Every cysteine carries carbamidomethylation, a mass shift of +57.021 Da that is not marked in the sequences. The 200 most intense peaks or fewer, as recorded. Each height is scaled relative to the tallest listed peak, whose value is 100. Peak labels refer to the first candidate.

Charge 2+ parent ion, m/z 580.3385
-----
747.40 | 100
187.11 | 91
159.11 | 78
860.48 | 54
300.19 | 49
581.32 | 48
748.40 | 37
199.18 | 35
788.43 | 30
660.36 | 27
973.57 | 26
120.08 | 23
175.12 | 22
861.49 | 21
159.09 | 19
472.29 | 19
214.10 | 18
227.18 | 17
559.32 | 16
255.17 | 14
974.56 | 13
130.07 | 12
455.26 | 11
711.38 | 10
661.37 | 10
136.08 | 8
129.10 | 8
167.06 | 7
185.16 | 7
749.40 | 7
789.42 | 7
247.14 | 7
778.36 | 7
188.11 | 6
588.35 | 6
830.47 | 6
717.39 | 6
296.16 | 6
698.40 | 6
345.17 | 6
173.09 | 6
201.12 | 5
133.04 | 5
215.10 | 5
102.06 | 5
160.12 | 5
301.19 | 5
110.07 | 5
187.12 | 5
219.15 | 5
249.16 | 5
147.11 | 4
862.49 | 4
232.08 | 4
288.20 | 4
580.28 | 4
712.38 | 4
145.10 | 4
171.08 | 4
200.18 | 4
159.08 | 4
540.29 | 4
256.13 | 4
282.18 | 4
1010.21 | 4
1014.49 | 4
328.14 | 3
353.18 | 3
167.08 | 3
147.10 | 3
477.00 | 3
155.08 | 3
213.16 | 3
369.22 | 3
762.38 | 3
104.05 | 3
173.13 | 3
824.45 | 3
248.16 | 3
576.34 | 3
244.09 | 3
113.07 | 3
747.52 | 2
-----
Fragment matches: 159.11 (a2), 160.12 (a2 isotope), 173.13 (internal LS-CO), 175.12 (y1), 185.16 (internal VL-CO), 187.11 (b2), 188.11 (b2 isotope), 199.18 (internal LL-CO), 200.18 (internal LL-CO isotope), 201.12 (internal LS), 213.16 (internal VL), 227.18 (internal LL), 282.18 (b3-H2O), 288.20 (y2), 300.19 (b3), 301.19 (b3 isotope), 455.26 (y4-NH3), 472.29 (y4), 559.32 (y5), 660.36 (y6), 661.37 (y6 isotope), 747.40 (y7), 748.40 (y7 isotope), 749.40 (y7 2nd isotope), 860.48 (y8), 861.49 (y8 isotope), 862.49 (y8 2nd isotope), 973.57 (y9)
Possible peptides:
  SVLLSTSPSLR, 0.99
PTMs: none
Mass error: +1.4 ppm
Matched intensity: 63%
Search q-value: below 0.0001
Source protein: Uncharacterized protein (CHLRE_13g562250v5, A0A2K3CZ11)
Position in protein: 966-976
Species: Chlamydomonas reinhardtii
Stretches of unproven order: S1-V2, P8-S9

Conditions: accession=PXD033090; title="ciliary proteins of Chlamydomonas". The sample was obtained from Chlamydomonas reinhardtii. The sample: strain: 21gr (CC-1690, mt+); genotype: wild type; material: cilia. Proteolysis was carried out with trypsin. Instrument: Q Exactive HF, HCD.